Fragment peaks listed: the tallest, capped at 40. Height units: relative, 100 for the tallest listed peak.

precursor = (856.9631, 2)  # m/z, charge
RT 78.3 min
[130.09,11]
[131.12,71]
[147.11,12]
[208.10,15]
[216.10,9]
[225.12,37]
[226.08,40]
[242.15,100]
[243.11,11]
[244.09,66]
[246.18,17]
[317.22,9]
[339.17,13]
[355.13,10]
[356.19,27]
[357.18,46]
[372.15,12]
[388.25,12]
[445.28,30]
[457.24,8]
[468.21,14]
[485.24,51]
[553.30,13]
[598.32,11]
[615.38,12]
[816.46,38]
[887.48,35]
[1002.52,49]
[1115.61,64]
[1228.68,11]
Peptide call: LQNEILDASNGLGAAVK
ID confidence: 99%
Lower-ranked matches: -
Modified residues: none
Calculated mass: 1711.9105 Da
Precursor error: +0.7 ppm
Stretches of unproven order: L1-Q2, S9-N10, G11-L12
Peak labels: 130.09 (y1-17); 147.11 (y1); 216.10 (internal NE-28); 225.12 (b2-17); 226.08 (internal NE-18); 242.15 (b2); 243.11 (internal QN); 244.09 (internal NE); 246.18 (y2); 317.22 (y3); 339.17 (b3-17); 356.19 (b3); 357.18 (internal NEI); 372.15 (internal QNE); 388.25 (y4); 445.28 (y5); 468.21 (b4-17); 485.24 (b4); 598.32 (b5); 615.38 (y7); 816.46 (y9); 887.48 (y10); 1002.52 (y11); 1115.61 (y12); 1228.68 (y13)

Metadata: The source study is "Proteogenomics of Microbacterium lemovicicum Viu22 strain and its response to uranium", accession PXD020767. Species sampled: Microbacterium sp. LEw-1055. Conditions of this sample: strain: Viu22. Digestion: trypsin. The experiment used Q Exactive HF as its mass spectrometer.